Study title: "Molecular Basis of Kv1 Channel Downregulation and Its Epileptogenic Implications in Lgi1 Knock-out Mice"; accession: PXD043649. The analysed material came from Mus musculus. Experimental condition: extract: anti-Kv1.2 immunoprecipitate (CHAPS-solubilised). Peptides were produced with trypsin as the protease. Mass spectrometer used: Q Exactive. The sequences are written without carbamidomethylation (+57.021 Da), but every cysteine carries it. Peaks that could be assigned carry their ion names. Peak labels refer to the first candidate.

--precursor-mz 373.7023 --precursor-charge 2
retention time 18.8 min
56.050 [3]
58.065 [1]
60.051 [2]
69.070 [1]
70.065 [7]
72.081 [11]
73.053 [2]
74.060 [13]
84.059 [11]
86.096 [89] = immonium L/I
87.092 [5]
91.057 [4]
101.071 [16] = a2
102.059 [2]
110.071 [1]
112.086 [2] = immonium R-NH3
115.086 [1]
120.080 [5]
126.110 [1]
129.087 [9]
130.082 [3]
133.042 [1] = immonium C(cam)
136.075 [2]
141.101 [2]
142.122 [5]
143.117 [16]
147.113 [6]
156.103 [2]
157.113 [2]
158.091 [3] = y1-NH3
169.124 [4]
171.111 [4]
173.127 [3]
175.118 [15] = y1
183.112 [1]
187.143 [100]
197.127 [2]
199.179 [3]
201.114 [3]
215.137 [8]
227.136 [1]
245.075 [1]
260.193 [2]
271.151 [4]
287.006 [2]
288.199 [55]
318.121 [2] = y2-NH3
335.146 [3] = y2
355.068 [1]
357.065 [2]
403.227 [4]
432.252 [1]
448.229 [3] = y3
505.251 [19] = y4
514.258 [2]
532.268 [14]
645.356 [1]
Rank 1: AGLGLCR (confidence 95%)
Theoretical neutral mass: 745.3905 Da
Explained intensity: 31%
Cleavages seen: 4 of 6
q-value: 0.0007